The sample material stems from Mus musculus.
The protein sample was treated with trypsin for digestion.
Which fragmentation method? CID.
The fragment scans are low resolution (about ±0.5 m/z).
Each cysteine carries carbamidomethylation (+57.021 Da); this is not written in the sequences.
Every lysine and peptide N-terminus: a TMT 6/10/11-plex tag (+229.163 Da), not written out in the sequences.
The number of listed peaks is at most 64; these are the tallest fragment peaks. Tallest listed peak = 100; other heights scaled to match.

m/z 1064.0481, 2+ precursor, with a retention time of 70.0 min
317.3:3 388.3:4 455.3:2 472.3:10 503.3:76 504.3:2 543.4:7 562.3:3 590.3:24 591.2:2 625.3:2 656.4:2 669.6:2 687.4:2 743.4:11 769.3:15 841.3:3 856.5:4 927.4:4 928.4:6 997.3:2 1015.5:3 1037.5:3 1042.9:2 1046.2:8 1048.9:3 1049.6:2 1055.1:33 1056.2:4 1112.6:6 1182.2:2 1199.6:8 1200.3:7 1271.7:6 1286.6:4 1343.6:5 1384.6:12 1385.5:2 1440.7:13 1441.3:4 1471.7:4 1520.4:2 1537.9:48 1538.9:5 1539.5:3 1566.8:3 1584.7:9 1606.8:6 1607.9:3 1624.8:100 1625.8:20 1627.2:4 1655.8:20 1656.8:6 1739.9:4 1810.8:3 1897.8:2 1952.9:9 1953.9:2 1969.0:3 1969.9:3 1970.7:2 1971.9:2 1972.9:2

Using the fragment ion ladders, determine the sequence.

The 2+ precursor ion, m/z 1064.0481, has neutral mass 2126.082 Da.

Here is the y series, read from the C-terminus and starting from water plus a proton (19.018):
y? 472.3: +453.3 = a gap that this step does not resolve
y? 543.4: +71.1 = A
y? 656.4: +113.0 = L/I
y? 743.4: +87.0 = S
y? 856.5: +113.1 = L/I
y? 927.4: +70.9 = A
y? 1112.6: +185.2 = a gap, perhaps A + N, or G + Q
y? 1199.6: +87.0 = S
y? 1286.6: +87.0 = S
y? 1343.6: +57.0 = G
y? 1440.7: +97.1 = P
y? 1537.9: +97.2 = P
y? 1624.8: +86.9 = S
y? 1739.9: +115.1 = D
y? 1810.8: +70.9 = A
Step from the last y ion to MH+: 316.3 = S with the terminal +229.16

b ions in order from the N-terminus, measured from a proton (1.007):
b1 317.3: +316.3 = S with the terminal +229.16
b2 388.3: +71.0 = A
b3 503.3: +115.0 = D
b4 590.3: +87.0 = S
b5 687.4: +97.1 = P
b7 841.3: +153.9 = a gap, perhaps G + P
b8 928.4: +87.1 = S
b9 1015.5: +87.1 = S
b? 1271.7: +256.2 = tentatively Q + Q
b? 1384.6: +112.9 = L/I
b? 1471.7: +87.1 = S
b? 1584.7: +113.0 = L/I
b? 1655.8: +71.1 = A
b? 1952.9: +297.1 = a gap, perhaps C(+57.02) + H
Gap between the last b ion and the whole peptide (MH+, less water): 156.2 = R

Combined: SADSPPGSS[gap 185.2]ALSLA[gap 297.1]R. These steps give only the mass of each gap. L is written for L/I.

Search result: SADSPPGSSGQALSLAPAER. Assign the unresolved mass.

185.2: GQ, 185.080 by calculation
297.1: PAE, 297.132 by calculation
The whole peptide comes to 2126.081 Da, against 2126.082 measured.

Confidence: 99%
Marked peaks: b1 (317.3) | b2 (388.3) | y4-NH3 (455.3) | y4 (472.3) | b3 (503.3) | b3 M+1 (504.3) | y5 (543.4) | a4 (562.3) | b4 (590.3) | b4 M+1 (591.2) | y6 (656.4) | b5 (687.4) | y7 (743.4) | y16++ (769.3) | b7 (841.3) | y8 (856.5) | y9 (927.4) | b8 (928.4) | b9-H2O (997.3) | b9 (1015.5) | y10-H2O (1037.5) | p-H2O++ (1055.1) | y11 (1112.6) | y12 (1199.6) | b12 (1271.7) | y13 (1286.6) | y14 (1343.6) | b13 (1384.6) | b13 M+1 (1385.5) | y15 (1440.7) | b14 (1471.7) | y16 (1537.9) | y16 M+1 (1538.9) | b15-H2O (1566.8) | b15 (1584.7) | y17-H2O (1606.8) | y17-H2O M+1 (1607.9) | y17 (1624.8) | y17 M+1 (1625.8) | b16 (1655.8) | b16 M+1 (1656.8) | y18 (1739.9) | y19 (1810.8) | b19 (1952.9) | b19 M+1 (1953.9)